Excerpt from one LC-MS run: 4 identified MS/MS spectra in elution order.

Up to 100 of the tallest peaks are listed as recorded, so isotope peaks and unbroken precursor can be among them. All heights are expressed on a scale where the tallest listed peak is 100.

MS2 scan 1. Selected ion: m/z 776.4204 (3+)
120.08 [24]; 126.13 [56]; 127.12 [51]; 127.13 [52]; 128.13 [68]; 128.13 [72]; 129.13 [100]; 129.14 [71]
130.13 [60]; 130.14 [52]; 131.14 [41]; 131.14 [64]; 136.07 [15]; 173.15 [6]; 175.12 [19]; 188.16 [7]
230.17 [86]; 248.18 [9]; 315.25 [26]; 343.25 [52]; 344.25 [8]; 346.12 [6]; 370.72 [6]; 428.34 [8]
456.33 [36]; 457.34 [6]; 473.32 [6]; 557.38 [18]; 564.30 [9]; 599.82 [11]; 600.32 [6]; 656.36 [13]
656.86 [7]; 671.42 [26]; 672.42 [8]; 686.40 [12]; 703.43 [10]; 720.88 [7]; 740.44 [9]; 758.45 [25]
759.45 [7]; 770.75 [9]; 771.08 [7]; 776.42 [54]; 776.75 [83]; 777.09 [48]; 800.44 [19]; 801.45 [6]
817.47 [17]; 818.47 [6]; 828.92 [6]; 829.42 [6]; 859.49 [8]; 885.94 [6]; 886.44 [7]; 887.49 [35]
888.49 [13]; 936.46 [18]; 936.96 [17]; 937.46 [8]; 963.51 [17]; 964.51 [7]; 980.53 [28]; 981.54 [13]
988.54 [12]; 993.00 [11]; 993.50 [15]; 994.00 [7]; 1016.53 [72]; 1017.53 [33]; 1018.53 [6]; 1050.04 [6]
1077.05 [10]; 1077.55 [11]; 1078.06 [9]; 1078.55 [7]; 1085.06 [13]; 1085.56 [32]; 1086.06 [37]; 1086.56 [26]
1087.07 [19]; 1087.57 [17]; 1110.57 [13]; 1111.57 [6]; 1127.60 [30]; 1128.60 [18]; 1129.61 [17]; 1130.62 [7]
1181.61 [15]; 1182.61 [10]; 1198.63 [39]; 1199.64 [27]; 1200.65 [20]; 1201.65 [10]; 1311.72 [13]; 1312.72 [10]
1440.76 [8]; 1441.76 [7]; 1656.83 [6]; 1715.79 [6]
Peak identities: 129.13 reporter ion, 230.17 tag ion, 776.75 precursor 3+ M+1, 128.13 reporter ion, 1016.53 b7, 129.14 reporter ion, 128.13 reporter ion, 131.14 reporter ion, 130.13 reporter ion, 126.13 reporter ion, 776.42 precursor 3+, 343.25 b1, 127.13 reporter ion, 130.14 reporter ion, 127.12 reporter ion, 777.09 precursor 3+ M+2, 131.14 reporter ion, 1198.63 y8, 456.33 b2, 887.49 b6, 1017.53 b7 M+1, 1127.60 y7, 980.53 y6, 1199.64 y8 M+1, 671.42 b4, 315.25 a1, 758.45 b5, 120.08 imm F, 1200.65 y8 M+2, 175.12 y1, 800.44 y5-NH3, 557.38 b3, 1128.60 y7 M+1, 936.46 y14 2+, 817.47 y5, 963.51 y6-NH3, 1129.61 y7 M+2, 936.96 y14 2+ M+1, 1181.61 y8-NH3, 136.07 imm Y, 993.50 y15 2+ M+1, 981.54 y6 M+1, 1110.57 y7-NH3, 888.49 b6 M+1, 656.36 y9 2+, 1311.72 y9, 988.54 a7, 686.40 y4-NH3, 993.00 y15 2+, 599.82 y8 2+, 1312.72 y9 M+1, 703.43 y4, 1201.65 y8 M+3, 1182.61 y8-NH3 M+1, 770.75 precursor-NH3 3+, 564.30 y7 2+, 740.44 b5-H2O, 937.46 y14 2+ M+2, 672.42 b4 M+1, 1440.76 y10, 344.25 b1 M+1, 428.34 a2, 859.49 a6, 1130.62 y7 M+3, 759.45 b5 M+1, 720.88 y10 2+, 886.44 y13 2+ M+1, 964.51 y6-NH3 M+1, 771.08 precursor-NH3 3+ M+1, 1441.76 y10 M+1, 656.86 y9 2+ M+1, 994.00 y15 2+ M+2, 1111.57 y7-NH3 M+1, 600.32 y8 2+ M+1, 801.45 y5-NH3 M+1, 346.12 internal-SEE, 1018.53 b7 M+2, 885.94 y13 2+, 457.34 b2 M+1, 818.47 y5 M+1, 828.92 y12 2+, 1656.83 y12, 829.42 y12 2+ M+1
Peptide matches: {"[+229.1629]-LITNSEEIAFYNGNK[+229.1629]R": 0.99}
Elemental formula: C98[13C]8H169N25[15N]2O31
Explained intensity: 90%
Protein match: ATP-binding cassette sub-family D member 3 (Abcd3, P55096)
Organism: Mus musculus
Observed mass: 2326.239 Da

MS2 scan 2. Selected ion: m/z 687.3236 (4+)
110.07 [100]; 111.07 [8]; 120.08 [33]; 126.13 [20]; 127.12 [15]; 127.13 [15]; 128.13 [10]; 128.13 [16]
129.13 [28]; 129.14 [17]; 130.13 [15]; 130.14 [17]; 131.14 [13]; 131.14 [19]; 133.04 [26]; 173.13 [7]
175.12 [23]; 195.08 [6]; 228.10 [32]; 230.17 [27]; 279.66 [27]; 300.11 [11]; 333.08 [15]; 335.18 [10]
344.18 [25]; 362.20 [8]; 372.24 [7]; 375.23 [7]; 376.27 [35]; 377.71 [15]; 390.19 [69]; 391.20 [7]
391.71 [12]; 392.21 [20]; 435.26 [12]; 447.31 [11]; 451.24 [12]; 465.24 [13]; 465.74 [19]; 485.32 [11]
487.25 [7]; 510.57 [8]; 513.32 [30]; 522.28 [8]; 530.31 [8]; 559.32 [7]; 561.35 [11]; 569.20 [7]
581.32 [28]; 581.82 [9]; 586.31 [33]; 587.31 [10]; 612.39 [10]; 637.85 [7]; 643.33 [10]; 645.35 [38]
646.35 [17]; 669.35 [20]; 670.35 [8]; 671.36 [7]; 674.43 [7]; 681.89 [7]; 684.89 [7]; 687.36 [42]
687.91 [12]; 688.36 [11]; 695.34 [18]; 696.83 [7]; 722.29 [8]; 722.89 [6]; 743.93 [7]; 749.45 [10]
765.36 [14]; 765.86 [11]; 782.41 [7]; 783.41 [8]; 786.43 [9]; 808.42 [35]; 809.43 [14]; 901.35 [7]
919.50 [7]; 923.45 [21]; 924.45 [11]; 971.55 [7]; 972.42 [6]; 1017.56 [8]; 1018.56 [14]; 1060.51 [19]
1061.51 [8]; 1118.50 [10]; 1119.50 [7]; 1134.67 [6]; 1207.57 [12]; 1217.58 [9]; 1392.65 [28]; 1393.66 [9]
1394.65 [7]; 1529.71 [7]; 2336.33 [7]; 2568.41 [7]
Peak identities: 110.07 imm H, 390.19 b1, 808.42 y6, 586.31 b3, 120.08 imm F, 1392.65 y11, 129.13 reporter ion, 230.17 tag ion, 133.04 imm C(cam), 175.12 y1, 923.45 y7, 669.35 b4-H2O, 126.13 reporter ion, 1060.51 y8, 131.14 reporter ion, 695.34 y5, 129.14 reporter ion, 130.14 reporter ion, 128.13 reporter ion, 130.13 reporter ion, 127.13 reporter ion, 127.12 reporter ion, 333.08 internal-C[+57.0215]GD, 809.43 y6 M+1, 765.36 y12 2+, 131.14 reporter ion, 1207.57 y9, 435.26 y3, 924.45 y7 M+1, 765.86 y12 2+ M+1, 1118.50 b8, 128.13 reporter ion, 587.31 b3 M+1, 786.43 b5, 1393.66 y11 M+1, 362.20 a1, 1061.51 y8 M+1, 670.35 b4-H2O M+1, 510.57 y12 3+, 111.07 imm H M+1, 391.20 b1 M+1, 1394.65 y11 M+2, 1529.71 y12, 696.83 y11 2+, 1119.50 b8 M+1, 487.25 b2, 972.42 y16-NH3 2+
Peptide matches: {"[+229.1629]-C[+57.0215]PVTVC[+57.0215]GDVHGQFHDLMELFR": 0.99}
Elemental formula: C117[13C]4H185N32[15N]O34S3
Explained intensity: 56%
Observed mass: 2745.265 Da

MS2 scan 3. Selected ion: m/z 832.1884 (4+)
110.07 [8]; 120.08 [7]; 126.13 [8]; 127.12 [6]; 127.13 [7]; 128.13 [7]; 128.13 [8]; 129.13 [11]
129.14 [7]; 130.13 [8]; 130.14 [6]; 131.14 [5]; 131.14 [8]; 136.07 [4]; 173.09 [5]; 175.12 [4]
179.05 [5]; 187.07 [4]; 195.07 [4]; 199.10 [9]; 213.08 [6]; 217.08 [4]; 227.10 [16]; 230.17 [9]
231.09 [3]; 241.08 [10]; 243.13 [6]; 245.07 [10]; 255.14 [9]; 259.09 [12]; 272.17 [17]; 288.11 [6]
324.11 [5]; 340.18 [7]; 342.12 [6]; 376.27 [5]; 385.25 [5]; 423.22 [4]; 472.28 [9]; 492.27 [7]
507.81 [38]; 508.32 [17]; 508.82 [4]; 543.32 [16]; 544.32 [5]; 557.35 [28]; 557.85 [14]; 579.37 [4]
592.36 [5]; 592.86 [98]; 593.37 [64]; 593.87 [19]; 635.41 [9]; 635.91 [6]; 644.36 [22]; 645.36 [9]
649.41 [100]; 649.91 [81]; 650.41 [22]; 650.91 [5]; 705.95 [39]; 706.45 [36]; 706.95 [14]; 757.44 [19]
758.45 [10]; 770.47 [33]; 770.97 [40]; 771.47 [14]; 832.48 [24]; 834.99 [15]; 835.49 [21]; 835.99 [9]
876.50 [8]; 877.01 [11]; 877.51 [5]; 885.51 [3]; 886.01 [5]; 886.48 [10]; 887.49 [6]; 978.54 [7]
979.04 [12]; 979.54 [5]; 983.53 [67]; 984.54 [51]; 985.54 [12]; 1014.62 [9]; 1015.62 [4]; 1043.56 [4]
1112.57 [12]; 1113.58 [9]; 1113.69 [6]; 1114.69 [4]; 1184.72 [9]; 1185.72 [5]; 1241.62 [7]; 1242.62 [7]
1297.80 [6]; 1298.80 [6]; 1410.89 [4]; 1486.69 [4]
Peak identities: 649.41 b8 2+, 592.86 b7 2+, 649.91 b8 2+ M+1, 983.53 y9, 593.37 b7 2+ M+1, 984.54 y9 M+1, 770.97 b10 2+ M+1, 705.95 b9 2+, 507.81 b5 2+, 706.45 b9 2+ M+1, 770.47 b10 2+, 557.35 b6 2+, 644.36 y6, 650.41 b8 2+ M+2, 835.49 b11 2+ M+1, 757.44 y7, 593.87 b7 2+ M+2, 508.32 b5 2+ M+1, 272.17 y2, 543.32 y5, 227.10 internal-EP, 834.99 b11 2+, 557.85 b6 2+ M+1, 706.95 b9 2+ M+2, 771.47 b10 2+ M+2, 985.54 y9 M+2, 979.04 b14 2+ M+1, 259.09 internal-EE, 1112.57 y10, 129.13 reporter ion, 877.01 b12-NH3 2+, 241.08 internal-EE-H2O, 886.48 y8, 245.07 internal-DE, 758.45 y7 M+1, 199.10 internal-EP-CO, 472.28 y4, 1184.72 b7, 230.17 tag ion, 835.99 b11 2+ M+2, 1113.58 y10 M+1, 1014.62 b5, 645.36 y6 M+1, 255.14 y2-NH3, 130.13 reporter ion, 876.50 b12-H2O 2+, 131.14 reporter ion, 126.13 reporter ion, 128.13 reporter ion, 128.13 reporter ion, 492.27 y9 2+, 1241.62 y11, 978.54 b14 2+, 127.13 reporter ion, 129.14 reporter ion, 1242.62 y11 M+1, 340.18 internal-PEL, 1297.80 b8, 1113.69 b6, 1298.80 b8 M+1, 243.13 internal-LE, 127.12 reporter ion, 213.08 internal-ET-H2O, 288.11 internal-TAD, 130.14 reporter ion, 887.49 y8 M+1, 877.51 b12-NH3 2+ M+1, 650.91 b8 2+ M+3, 1185.72 b7 M+1, 131.14 reporter ion, 886.01 b12 2+ M+1, 385.25 y3, 979.54 b14 2+ M+2, 173.09 internal-TA, 544.32 y5 M+1, 1015.62 b5 M+1, 175.12 y1, 508.82 b5 2+ M+2, 1410.89 b9, 1114.69 b6 M+1, 187.07 internal-AD, 217.08 internal-DE-CO, 231.09 internal-ET, 885.51 b12 2+
Peptide matches: {"[+229.1629]-IK[+229.1629]QADVALLEETADEEEPELTASLPR": 0.99}
Elemental formula: C139[13C]8H243N33[15N]2O51
Explained intensity: 93%
Protein match: E3 ubiquitin-protein ligase TRIM32 (Trim32, Q8CH72)
Organism: Mus musculus
Observed mass: 3324.724 Da

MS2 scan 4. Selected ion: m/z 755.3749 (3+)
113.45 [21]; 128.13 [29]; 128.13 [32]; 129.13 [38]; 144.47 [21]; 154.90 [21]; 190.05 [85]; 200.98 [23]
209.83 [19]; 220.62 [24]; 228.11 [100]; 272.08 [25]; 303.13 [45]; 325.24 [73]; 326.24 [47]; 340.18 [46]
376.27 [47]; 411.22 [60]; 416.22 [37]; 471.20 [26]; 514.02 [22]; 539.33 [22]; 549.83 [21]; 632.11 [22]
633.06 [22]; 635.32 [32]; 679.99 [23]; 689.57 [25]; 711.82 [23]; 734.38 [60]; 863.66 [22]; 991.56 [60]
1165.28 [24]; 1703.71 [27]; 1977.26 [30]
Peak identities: 190.05 b1, 734.38 y7, 303.13 b2, 129.13 reporter ion, 416.22 b3, 635.32 y6, 128.13 reporter ion, 128.13 reporter ion
Peptide matches: {"[+42.0106]-M[+15.9949]LLLADM[+15.9949]DVVNQLVAGGQFR": 0.90}
Elemental formula: C98H162N26O31S2
Explained intensity: 29%
Protein match: Synaptophysin (Syp, Q62277)
Organism: Mus musculus
Observed mass: 2263.103 Da

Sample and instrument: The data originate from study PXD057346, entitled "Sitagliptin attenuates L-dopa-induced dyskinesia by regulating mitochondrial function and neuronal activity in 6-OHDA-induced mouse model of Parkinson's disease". The sample under study is from Mus musculus. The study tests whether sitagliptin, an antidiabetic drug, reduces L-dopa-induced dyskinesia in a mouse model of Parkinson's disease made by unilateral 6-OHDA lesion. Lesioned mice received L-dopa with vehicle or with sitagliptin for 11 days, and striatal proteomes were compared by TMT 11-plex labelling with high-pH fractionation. Enzymatic digestion was performed using trypsin. Instrument = Orbitrap Exploris 240; fragmentation = HCD.